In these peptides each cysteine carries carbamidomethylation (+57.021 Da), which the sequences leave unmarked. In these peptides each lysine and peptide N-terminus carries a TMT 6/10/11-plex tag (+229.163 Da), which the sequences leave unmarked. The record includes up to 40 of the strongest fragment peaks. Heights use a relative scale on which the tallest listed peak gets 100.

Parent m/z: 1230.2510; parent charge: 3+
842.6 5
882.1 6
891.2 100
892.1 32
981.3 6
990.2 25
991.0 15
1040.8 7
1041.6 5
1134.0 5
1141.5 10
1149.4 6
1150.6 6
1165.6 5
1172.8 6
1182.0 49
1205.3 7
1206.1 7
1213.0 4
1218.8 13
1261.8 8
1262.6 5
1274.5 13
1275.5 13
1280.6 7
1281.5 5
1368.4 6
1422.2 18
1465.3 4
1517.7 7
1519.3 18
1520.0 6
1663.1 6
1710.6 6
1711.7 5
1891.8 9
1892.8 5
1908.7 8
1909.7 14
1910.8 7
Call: unassigned
Measured neutral mass: 3687.731 Da

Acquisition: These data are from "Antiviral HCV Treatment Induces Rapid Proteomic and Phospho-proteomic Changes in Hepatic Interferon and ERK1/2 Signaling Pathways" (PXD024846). The sample was prepared from Homo sapiens. Sample details: material: liver biopsy; clinical group: chronic hepatitis C virus infection; treatment: before and after direct-acting antiviral therapy mixed in TMT plex. Measurements were performed with Orbitrap Fusion as the instrument. Fragments were measured at unit resolution, so match them within 0.5 m/z.